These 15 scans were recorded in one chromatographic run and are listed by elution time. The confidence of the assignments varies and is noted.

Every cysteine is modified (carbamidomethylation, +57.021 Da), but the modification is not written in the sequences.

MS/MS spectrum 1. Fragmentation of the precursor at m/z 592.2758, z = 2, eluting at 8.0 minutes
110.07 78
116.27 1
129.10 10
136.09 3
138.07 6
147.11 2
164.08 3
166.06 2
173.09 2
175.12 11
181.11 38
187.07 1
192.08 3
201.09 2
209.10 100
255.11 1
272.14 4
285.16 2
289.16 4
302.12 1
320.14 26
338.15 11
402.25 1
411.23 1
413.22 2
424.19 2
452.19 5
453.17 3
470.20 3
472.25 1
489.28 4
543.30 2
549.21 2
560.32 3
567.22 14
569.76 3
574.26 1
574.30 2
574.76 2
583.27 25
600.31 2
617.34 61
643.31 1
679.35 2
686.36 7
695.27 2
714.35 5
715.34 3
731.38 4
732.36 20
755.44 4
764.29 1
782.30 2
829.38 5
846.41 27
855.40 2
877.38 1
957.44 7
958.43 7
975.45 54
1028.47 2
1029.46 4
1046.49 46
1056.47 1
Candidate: HAENN(+0.98)GASINR (confidence 99%)
Cleavages seen: 10 of 10
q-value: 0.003
Protein's organism: Phaffia rhodozyma
Fragment assignments:
y1 +R: 175.12
y2 +N: 289.16
y3 +I: 402.25
y4 +S: 489.28
y5 +A: 560.32
y6 +G: 617.34
y7 +N(+0.98): 732.36
y8 +N: 846.41
y9 +E: 975.45
y10 +A: 1046.49
b2 +HA: 209.10
b3 +E: 338.15
b4 +N: 452.19
b5 +N(+0.98): 567.22
b7 +GA: 695.27
b8 +S: 782.30
y2-17: 272.14
y4-17: 472.25
y6-17: 600.31
y7-18: 714.35
y7-17: 715.34
y8-17: 829.38
y9-18: 957.44
y9-17: 958.43
y10-18: 1028.47
y10-17: 1029.46
b3-18: 320.14
b5-18: 549.21
b8-18: 764.29
b9-18: 877.38
a2: 181.11
a4: 424.19
parent-18^2+: 583.27
int. AE-28: 173.09
int. AE: 201.09
imm(H): 110.07

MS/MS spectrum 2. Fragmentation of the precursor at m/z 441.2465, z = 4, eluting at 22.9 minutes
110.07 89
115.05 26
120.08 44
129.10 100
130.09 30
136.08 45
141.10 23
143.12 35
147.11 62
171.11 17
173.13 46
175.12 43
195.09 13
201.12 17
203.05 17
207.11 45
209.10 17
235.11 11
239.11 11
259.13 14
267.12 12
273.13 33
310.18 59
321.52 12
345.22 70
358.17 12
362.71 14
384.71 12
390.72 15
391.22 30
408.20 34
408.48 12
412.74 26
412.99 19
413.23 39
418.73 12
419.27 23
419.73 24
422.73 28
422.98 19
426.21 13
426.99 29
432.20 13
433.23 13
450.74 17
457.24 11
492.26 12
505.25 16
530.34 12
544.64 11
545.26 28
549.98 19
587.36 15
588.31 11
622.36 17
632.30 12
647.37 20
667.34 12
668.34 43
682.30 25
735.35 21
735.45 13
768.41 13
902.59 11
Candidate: HGVNHLK(+114.04)FQK(+114.04)GLR (confidence 85%) / other (confidence 15%)
Cleavages seen: 8 of 12
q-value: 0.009
Protein's organism: Phaffia rhodozyma
Fragment assignments:
y1 +R: 175.12
y3 +GL: 345.22
y4 +K(+114.04): 587.36
b2 +HG: 195.09
b4 +VN: 408.20
b5 +H: 545.26
b5^2+: 273.13
b7^2+ +LK(+114.04): 450.74
b9^2+ +FQ: 588.31
b11^3+ +K(+114.04)G: 492.26
imm(H): 110.07
imm(F): 120.08

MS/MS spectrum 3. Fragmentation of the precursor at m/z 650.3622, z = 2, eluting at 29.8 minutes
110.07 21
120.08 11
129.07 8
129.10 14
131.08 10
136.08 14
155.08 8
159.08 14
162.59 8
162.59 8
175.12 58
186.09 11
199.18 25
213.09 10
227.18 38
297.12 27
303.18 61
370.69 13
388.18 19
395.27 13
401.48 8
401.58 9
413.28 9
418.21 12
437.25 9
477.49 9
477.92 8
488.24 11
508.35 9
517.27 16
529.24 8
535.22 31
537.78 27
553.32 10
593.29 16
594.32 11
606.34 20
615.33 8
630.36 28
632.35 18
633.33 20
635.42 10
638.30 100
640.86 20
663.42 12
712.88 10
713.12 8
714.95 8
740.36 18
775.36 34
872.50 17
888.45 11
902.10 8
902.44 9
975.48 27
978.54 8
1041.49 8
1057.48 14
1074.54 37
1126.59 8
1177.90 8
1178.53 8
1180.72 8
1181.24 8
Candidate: QGQLK(+114.04)IVDQR at M+1 (confidence 99%)
Cleavages seen: 7 of 9
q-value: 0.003
Protein's organism: Phaffia rhodozyma
Fragment assignments:
y1 +R: 175.12
y2 +Q: 303.18
y3 +D: 418.21
y4 +V: 517.27
y5 +I: 630.36
y6 +K(+114.04): 872.50
b2 +QG: 186.09
b3-17: 297.12
b8-18: 978.54
parent-18^2+: 640.86

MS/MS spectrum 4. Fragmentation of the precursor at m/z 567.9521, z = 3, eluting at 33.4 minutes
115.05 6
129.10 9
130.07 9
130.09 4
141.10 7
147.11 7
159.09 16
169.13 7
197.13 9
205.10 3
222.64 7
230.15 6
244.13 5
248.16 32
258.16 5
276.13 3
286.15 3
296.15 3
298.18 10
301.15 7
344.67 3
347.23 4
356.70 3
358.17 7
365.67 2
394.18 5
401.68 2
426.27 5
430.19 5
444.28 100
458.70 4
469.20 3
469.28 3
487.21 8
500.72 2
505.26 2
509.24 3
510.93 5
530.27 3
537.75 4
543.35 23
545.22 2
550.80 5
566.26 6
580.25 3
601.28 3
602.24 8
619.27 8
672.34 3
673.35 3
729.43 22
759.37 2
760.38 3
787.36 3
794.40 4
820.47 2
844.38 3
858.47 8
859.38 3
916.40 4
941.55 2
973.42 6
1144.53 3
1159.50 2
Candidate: K(+114.04)DEDK(+114.04)EWVPVTK (confidence 85%) / other (confidence 15%)
Cleavages seen: 10 of 11
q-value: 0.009
Protein's organism: Phaffia rhodozyma
Fragment assignments:
y1 +K: 147.11
y2 +T: 248.16
y3 +V: 347.23
y4 +P: 444.28
y4^2+: 222.64
y5 +V: 543.35
y6 +W: 729.43
y7 +E: 858.47
y8^2+ +K(+114.04): 550.80
b2 +K(+114.04)D: 358.17
b3 +E: 487.21
b4 +D: 602.24
b5 +K(+114.04): 844.38
b6 +E: 973.42
b7 +W: 1159.50
b7^2+: 580.25
y1-18: 129.10
y1-17: 130.09
y2-18: 230.15
y4-18: 426.27
y6-17^2+: 356.70
b3-18: 469.20
int. VP-28: 169.13
int. VP: 197.13
int. WV-28: 258.16
int. WV: 286.15
int. PVT: 298.18
imm(W): 159.09

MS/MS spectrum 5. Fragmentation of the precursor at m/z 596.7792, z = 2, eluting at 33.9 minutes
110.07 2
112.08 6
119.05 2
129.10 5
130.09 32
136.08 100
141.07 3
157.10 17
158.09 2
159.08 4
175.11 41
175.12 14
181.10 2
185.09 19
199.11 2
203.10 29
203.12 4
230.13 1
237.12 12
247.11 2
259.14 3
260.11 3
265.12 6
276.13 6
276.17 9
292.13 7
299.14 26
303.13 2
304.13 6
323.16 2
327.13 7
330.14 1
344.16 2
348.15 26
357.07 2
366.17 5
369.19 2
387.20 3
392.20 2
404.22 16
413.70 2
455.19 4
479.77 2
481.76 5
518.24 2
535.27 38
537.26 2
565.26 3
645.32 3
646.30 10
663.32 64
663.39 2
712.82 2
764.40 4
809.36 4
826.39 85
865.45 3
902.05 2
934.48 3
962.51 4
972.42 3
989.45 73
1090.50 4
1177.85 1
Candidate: TTYYQMQTR at M+1 (confidence 99%)
Cleavages seen: 8 of 8
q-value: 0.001
Protein's organism: Phaffia rhodozyma
Fragment assignments:
y1 +R: 175.12
y2 +T: 276.17
y3 +Q: 404.22
y4 +M: 535.27
y5 +Q: 663.32
y6 +Y: 826.39
y6^2+: 413.70
y7 +Y: 989.45
y8 +T: 1090.50
b2 +TT: 203.10
b3 +Y: 366.17
y1-17: 158.09
y2-17: 259.14
y3-17: 387.20
y4-17: 518.24
y5-18: 645.32
y5-17: 646.30
y5-18^2+: 323.16
y6-17: 809.36
y7-17: 972.42
b2-18: 185.09
b3-18: 348.15
a2: 175.11
int. TY-28: 237.12
int. TY-18: 247.11
int. QM: 260.11
int. TY: 265.12
int. YQ: 292.13
int. YY-28: 299.14
int. YY: 327.13
int. YYQ: 455.19
imm(Y): 136.08

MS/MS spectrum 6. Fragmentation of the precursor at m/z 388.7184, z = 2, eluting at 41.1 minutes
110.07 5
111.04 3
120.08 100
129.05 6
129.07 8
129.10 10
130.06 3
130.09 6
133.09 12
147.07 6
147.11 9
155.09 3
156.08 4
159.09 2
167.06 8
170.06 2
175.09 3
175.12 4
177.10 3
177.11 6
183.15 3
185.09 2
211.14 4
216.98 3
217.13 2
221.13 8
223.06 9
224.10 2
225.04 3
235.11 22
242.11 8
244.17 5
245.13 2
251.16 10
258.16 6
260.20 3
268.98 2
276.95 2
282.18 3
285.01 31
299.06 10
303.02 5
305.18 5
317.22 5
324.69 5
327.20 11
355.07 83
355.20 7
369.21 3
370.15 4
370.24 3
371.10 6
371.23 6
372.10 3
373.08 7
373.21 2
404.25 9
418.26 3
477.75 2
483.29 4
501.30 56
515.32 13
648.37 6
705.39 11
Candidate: AGFPSGLK (confidence 99%)
Cleavages seen: 7 of 7
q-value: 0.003
Protein's organism: Phaffia rhodozyma
Fragment assignments:
y1 +K: 147.11
y2 +L: 260.20
y3 +G: 317.22
y4 +S: 404.25
y5 +P: 501.30
y5^2+: 251.16
y6 +F: 648.37
y6^2+: 324.69
y7 +G: 705.39
b2 +AG: 129.07
y1-18: 129.10
y1-17: 130.09
y5-18: 483.29
int. PSG-18: 224.10
int. PSG: 242.11
int. PSGL: 355.20
imm(F): 120.08

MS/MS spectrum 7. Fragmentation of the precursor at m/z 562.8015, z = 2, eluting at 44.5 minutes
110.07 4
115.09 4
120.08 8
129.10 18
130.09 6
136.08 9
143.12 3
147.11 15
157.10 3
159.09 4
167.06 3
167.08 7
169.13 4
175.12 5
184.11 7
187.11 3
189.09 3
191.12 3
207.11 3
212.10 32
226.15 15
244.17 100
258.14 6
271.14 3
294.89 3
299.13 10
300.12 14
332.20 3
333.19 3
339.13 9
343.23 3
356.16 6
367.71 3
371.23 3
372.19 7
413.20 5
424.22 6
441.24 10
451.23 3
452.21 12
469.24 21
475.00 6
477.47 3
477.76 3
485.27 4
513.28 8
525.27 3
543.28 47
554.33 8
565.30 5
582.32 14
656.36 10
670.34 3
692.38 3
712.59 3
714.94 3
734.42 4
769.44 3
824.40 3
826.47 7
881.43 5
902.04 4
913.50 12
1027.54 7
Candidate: PNSGLIPSDPK (confidence 99%)
Cleavages seen: 8 of 10
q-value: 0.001
Protein's organism: Phaffia rhodozyma
Fragment assignments:
y1 +K: 147.11
y2 +P: 244.17
y5 +PSD: 543.28
y6 +I: 656.36
y7 +L: 769.44
y8 +G: 826.47
y9 +S: 913.50
y10 +N: 1027.54
b2 +PN: 212.10
b3 +S: 299.13
b4 +G: 356.16
b5 +L: 469.24
b6 +I: 582.32
b9 +PSD: 881.43
y1-18: 129.10
y1-17: 130.09
y2-18: 226.15
y5-18: 525.27
b4-17: 339.13
b5-18: 451.23
b5-17: 452.21
b6-17: 565.30
a2: 184.11
a3: 271.14
a5: 441.24
a6: 554.33
int. SGL: 258.14
int. PSD: 300.12
int. SGLI: 371.23
int. NSGL: 372.19
int. IPSD: 413.20

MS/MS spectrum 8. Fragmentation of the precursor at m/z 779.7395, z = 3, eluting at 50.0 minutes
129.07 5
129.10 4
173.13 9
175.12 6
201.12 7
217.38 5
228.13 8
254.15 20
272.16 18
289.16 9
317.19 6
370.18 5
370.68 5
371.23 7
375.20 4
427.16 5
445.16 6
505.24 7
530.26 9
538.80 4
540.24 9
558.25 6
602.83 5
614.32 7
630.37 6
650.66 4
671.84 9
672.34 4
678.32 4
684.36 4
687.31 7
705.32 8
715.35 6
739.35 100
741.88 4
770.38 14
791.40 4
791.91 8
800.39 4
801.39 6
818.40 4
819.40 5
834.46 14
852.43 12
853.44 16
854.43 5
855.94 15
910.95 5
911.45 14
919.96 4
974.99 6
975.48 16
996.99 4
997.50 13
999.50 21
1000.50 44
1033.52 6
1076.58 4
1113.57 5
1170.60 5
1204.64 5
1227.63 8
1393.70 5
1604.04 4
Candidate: ASIVQQGATGGYGAK(+114.04)GFAK(+114.04)AAR (confidence 30%) / other (confidence 70%)
Fragment assignments:
y1 +R: 175.12
y3 +AA: 317.19
y5 +AK(+114.04): 630.37
y7 +GF: 834.46
y8 +K(+114.04): 1076.58
y8^2+: 538.80
y10 +GA: 1204.64
y10^2+: 602.83
y14^2+: 791.91
y16^2+ +GA: 855.94
y17^2+ +Q: 919.96
y19^2+ +VQ: 1033.52
b3 +ASI: 272.16
b4 +V: 371.23
b7 +QQG: 684.36
b17^2+: 854.43
y17-18^2+: 910.95
y17-17^2+: 911.45
y18-18^2+: 974.99
y18-17^2+: 975.48
b3-18: 254.15

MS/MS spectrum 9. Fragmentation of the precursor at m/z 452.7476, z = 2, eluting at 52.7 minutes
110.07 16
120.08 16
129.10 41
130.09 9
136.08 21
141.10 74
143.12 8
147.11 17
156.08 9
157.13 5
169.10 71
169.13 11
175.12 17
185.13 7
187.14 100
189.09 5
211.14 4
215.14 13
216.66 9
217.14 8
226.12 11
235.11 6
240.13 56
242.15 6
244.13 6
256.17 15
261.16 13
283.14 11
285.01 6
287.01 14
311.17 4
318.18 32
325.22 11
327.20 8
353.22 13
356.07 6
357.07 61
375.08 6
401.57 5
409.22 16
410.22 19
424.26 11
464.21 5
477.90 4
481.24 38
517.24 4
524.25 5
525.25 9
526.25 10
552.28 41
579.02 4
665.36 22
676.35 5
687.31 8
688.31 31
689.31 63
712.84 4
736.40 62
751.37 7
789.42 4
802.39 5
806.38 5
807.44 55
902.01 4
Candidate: PAALAYGNK (confidence 99%)
Cleavages seen: 8 of 8
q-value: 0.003
Protein's organism: Phaffia rhodozyma
Fragment assignments:
y1 +K: 147.11
y2 +N: 261.16
y3 +G: 318.18
y4 +Y: 481.24
y5 +A: 552.28
y6 +L: 665.36
y7 +A: 736.40
y8 +A: 807.44
b2 +PA: 169.10
b3 +A: 240.13
b4 +L: 353.22
b5 +A: 424.26
y1-18: 129.10
y1-17: 130.09
y2-17: 244.13
y4-17: 464.21
a2: 141.10
a4: 325.22
int. AL-28: 157.13
int. AL: 185.13
int. AY: 235.11
int. AAL: 256.17
int. AALA: 327.20
imm(Y): 136.08

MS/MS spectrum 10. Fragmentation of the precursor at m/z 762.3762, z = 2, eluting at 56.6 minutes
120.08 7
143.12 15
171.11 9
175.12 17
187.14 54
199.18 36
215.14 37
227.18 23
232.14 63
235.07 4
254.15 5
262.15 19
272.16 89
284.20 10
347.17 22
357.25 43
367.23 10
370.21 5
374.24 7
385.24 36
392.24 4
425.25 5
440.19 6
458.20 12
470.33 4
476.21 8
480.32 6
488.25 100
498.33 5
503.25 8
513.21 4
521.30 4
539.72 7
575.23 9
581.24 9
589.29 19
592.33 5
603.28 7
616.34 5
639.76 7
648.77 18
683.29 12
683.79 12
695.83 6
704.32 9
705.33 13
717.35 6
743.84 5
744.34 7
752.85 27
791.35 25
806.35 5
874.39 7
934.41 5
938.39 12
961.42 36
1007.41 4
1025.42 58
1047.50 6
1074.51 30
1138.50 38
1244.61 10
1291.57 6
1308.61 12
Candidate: TLGIISM(+15.99)STDPESR at M+1 (confidence 99%)
Cleavages seen: 11 of 13
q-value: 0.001
Protein's organism: Phaffia rhodozyma
Fragment assignments:
y1 +R: 175.12
y2 +S: 262.15
y4 +PE: 488.25
y5 +D: 603.28
y6 +T: 704.32
y7 +S: 791.35
y8 +M(+15.99): 938.39
y9 +S: 1025.42
y9^2+: 513.21
y10 +I: 1138.50
y12 +GI: 1308.61
b2 +TL: 215.14
b3 +G: 272.16
b4 +I: 385.24
b5 +I: 498.33
y8-64: 874.39
y9-64: 961.42
y9-18: 1007.41
y10-64: 1074.51
y12-64: 1244.61
b3-18: 254.15
b4-18: 367.23
b5-18: 480.32
a2: 187.14
a4: 357.25
a5: 470.33
int. LG-28: 143.12
int. LG: 171.11
int. II-28: 199.18
int. II: 227.18
int. SM(+15.99): 235.07
int. LGI: 284.20
y6 isotope: 705.33

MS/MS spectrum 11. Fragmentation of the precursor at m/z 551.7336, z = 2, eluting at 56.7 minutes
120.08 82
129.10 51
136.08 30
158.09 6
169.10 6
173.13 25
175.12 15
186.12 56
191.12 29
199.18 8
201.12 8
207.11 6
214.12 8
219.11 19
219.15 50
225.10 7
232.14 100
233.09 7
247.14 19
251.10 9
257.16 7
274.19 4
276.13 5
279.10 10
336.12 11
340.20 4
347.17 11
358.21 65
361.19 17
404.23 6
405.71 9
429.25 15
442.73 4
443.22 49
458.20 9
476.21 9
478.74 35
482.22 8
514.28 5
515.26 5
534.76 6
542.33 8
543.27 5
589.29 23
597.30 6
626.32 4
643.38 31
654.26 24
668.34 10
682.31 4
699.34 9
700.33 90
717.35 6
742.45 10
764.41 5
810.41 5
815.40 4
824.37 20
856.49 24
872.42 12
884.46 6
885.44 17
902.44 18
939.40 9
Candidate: YN(+0.98)GLGDCFR (confidence 80%) / other (confidence 20%)
Fragment assignments:
y1 +R: 175.12
y3 +CF: 482.22
y5 +GD: 654.26
y7 +GL: 824.37
y8 +N(+0.98): 939.40
b2 +YN(+0.98): 279.10
b3 +G: 336.12
y1-17: 158.09
a2: 251.10
imm(F): 120.08
imm(Y): 136.08

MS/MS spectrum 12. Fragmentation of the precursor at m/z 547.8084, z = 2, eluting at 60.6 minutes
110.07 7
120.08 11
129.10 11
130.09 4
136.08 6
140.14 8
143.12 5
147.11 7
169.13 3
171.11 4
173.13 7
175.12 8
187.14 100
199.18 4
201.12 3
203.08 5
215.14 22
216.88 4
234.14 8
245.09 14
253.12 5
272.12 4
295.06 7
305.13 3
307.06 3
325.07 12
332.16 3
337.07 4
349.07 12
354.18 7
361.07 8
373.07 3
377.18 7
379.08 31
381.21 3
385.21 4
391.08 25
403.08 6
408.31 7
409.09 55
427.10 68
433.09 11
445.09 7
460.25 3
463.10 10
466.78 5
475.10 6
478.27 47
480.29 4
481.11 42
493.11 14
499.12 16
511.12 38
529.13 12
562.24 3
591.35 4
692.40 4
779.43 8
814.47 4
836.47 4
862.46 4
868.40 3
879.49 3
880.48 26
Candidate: TITSTIPFSK (confidence 99%)
Cleavages seen: 8 of 9
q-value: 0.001
Protein's organism: Phaffia rhodozyma
Fragment assignments:
y1 +K: 147.11
y2 +S: 234.14
y3 +F: 381.21
y4 +P: 478.27
y5 +I: 591.35
y6 +T: 692.40
y7 +S: 779.43
y8 +T: 880.48
b2 +TI: 215.14
y1-18: 129.10
y1-17: 130.09
y4-18: 460.25
y8-18: 862.46
b4-18: 385.21
a2: 187.14
int. PFS: 332.16
imm(F): 120.08

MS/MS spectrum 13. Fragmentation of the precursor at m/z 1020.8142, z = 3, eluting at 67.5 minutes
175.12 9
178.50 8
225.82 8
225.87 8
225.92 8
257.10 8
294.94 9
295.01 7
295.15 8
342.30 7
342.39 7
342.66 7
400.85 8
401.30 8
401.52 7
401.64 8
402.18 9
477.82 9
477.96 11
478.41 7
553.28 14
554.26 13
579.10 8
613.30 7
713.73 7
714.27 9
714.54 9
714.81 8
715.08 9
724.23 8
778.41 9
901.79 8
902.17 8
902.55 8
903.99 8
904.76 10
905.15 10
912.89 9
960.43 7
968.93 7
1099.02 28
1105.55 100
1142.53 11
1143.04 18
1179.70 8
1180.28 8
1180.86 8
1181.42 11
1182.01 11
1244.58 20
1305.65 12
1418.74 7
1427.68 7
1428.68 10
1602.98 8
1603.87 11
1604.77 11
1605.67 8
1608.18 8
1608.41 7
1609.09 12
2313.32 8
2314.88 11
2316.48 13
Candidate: EAEK(+114.04)GFSPGEDGAHDLSIPTESSSTGALR at M+1 (confidence 90%)
Cleavages seen: 9 of 28
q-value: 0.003
Protein's organism: Phaffia rhodozyma
Fragment assignments:
y1 +R: 175.12
y8: 778.41
y11 +PTE: 1105.55
y11^2+: 553.28
y13 +SI: 1305.65
y14 +L: 1418.74
y22^2+: 1099.02
y23^2+ +S: 1142.53
y25^2+ +GF: 1244.58
b8: 960.43
b4-18: 554.26
b17-17^2+: 912.89
b18-18^2+: 968.93
y23^2+ isotope: 1143.04

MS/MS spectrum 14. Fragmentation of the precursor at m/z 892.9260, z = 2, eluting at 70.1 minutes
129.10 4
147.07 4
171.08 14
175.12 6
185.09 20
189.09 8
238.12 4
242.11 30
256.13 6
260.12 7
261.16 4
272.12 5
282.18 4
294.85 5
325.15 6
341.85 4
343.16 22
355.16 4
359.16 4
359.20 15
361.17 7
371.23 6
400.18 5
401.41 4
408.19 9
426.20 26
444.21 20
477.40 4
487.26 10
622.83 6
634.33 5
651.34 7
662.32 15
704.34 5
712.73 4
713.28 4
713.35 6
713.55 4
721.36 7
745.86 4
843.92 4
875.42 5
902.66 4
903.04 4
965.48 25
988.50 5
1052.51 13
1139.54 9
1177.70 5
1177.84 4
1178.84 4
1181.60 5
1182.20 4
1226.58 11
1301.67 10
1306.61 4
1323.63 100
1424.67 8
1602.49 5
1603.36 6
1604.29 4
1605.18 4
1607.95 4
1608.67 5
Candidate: TSATTPSSSPFSFGAPSR (confidence 99%)
Cleavages seen: 13 of 17
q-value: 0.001
Protein's organism: Phaffia rhodozyma
Fragment assignments:
y1 +R: 175.12
y3 +PS: 359.20
y5 +GA: 487.26
y6 +F: 634.33
y7 +S: 721.36
y9 +PF: 965.48
y10 +S: 1052.51
y11 +S: 1139.54
y12 +S: 1226.58
y13 +P: 1323.63
y13^2+: 662.32
y14 +T: 1424.67
b2 +TS: 189.09
b3 +A: 260.12
b4 +T: 361.17
y7-17: 704.34
y13-17: 1306.61
b2-18: 171.08
b3-18: 242.11
b4-18: 343.16
b5-18: 444.21
int. PS: 185.09
int. APS-18: 238.12
int. APS: 256.13
int. PSS: 272.12
int. PSSS: 359.16

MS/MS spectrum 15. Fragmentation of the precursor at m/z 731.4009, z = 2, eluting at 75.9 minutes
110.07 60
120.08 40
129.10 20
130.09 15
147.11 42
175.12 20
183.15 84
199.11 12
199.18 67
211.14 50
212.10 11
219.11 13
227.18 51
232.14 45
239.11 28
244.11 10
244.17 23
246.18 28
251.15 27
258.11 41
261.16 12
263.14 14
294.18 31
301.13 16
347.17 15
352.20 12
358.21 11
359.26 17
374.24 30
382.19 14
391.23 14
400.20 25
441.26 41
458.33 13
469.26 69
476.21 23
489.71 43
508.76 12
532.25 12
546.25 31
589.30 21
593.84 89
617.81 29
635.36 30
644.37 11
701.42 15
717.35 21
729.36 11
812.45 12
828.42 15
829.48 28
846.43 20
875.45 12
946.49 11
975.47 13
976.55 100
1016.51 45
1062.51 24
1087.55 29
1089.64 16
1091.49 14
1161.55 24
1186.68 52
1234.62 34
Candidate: SSTPIFQQDVLVK (confidence 99%)
Cleavages seen: 10 of 12
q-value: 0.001
Protein's organism: Phaffia rhodozyma
Fragment assignments:
y1 +K: 147.11
y2 +V: 246.18
y3 +L: 359.26
y4 +V: 458.33
y6 +QD: 701.42
y7 +Q: 829.48
y8 +F: 976.55
y9 +I: 1089.64
y10 +P: 1186.68
y10^2+: 593.84
y11^2+ +T: 644.37
y1-18: 129.10
y1-17: 130.09
y7-17: 812.45
y11-18^2+: 635.36
b3-18: 258.11
int. PIF: 358.21
int. PIFQQD: 729.36
imm(F): 120.08

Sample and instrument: Species: Phaffia rhodozyma. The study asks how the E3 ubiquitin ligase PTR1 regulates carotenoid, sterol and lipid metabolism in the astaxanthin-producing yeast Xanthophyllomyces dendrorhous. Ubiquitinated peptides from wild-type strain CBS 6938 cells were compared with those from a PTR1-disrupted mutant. Sample conditions: strain: CBS 6938; material: cells; time: 12 h culture; extract: K-ε-GG ubiquitin remnant peptide enrichment. Proteins were proteolysed with trypsin. Mass spectrometer Q Exactive HF-X, fragmentation HCD.